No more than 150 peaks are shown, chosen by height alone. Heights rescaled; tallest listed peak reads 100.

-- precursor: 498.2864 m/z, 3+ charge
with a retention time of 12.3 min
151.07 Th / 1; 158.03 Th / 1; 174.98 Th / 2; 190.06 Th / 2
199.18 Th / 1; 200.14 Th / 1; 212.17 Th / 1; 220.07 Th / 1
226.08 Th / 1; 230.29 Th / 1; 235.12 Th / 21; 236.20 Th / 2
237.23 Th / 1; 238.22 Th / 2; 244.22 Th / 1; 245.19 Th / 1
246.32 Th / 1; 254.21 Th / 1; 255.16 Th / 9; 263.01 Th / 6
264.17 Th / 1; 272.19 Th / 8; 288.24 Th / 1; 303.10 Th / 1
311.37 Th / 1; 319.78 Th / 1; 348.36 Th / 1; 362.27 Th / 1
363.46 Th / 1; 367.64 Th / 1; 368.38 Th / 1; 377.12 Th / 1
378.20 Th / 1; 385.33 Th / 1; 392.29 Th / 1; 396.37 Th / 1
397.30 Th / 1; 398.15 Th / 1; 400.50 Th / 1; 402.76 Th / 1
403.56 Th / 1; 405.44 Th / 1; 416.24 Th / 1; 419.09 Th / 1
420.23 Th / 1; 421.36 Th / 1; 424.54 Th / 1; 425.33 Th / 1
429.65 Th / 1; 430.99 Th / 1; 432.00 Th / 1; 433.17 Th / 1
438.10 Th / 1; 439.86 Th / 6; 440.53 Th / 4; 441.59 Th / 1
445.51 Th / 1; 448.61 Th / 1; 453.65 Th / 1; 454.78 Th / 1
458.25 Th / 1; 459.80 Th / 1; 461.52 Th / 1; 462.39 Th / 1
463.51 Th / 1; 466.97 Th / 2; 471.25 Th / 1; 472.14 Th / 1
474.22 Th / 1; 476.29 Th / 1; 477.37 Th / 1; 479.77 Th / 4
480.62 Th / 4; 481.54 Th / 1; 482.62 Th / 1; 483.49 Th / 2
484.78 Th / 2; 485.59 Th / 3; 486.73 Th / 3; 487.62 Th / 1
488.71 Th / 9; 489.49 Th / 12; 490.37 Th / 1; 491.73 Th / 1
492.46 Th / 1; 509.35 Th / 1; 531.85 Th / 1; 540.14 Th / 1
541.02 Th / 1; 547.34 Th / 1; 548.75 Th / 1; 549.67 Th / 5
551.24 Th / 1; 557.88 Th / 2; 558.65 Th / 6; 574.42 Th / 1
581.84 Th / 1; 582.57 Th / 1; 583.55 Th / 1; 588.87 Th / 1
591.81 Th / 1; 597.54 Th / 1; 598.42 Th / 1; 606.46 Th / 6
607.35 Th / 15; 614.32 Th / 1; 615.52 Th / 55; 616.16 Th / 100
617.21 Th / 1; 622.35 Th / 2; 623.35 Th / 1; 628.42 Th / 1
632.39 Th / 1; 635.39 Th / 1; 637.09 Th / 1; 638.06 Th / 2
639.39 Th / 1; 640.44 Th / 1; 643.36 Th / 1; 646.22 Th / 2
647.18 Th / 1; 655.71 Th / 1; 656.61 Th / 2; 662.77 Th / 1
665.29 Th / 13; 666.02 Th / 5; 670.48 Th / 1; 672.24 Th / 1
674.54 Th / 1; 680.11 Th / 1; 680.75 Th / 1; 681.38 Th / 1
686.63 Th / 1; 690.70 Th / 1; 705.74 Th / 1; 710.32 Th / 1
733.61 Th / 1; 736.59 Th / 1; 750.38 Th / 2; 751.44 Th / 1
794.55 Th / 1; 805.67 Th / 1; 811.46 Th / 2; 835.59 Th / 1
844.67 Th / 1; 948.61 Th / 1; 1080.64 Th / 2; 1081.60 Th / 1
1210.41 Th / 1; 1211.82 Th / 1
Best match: YVDEQSK[Label:2H(4)]NELK[Label:2H(4)]K[Label:2H(4)]
Chance of being right: 99%
Alternatives: none
Mods: a SILAC label on K7, a SILAC label on K11 and a SILAC label on K12; Molecular formula: C64H93[2H]12N17O23; Precursor mass error: +3.4 ppm; Bonds covered: 3 of 11; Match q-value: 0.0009; From protein: Small ribosomal subunit protein uS9A (RPS16A, P0CX51); Organism: Saccharomyces cerevisiae; Residues the ladder does not order: E4-K12
Peak labels: 558.65 = y9^2; 616.16 = y10^2; 665.29 = y11^2; 263.01 = b2; 235.12 = a2

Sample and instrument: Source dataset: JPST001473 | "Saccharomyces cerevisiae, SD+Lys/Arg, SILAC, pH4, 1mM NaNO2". The origin of the sample is Saccharomyces cerevisiae. Experimental condition: material: whole cells; medium: SD medium pH 4.0 with arginine and lysine; time: 1 h; extract: SDS-PAGE gel slice, trypsin digest; silac mix: light untreated control and heavy 1 mM NaNO2. The digest was prepared with trypsin. Instrument: LTQ Orbitrap; fragmentation: CID. Fragments were measured at unit resolution, so match them within 0.5 m/z.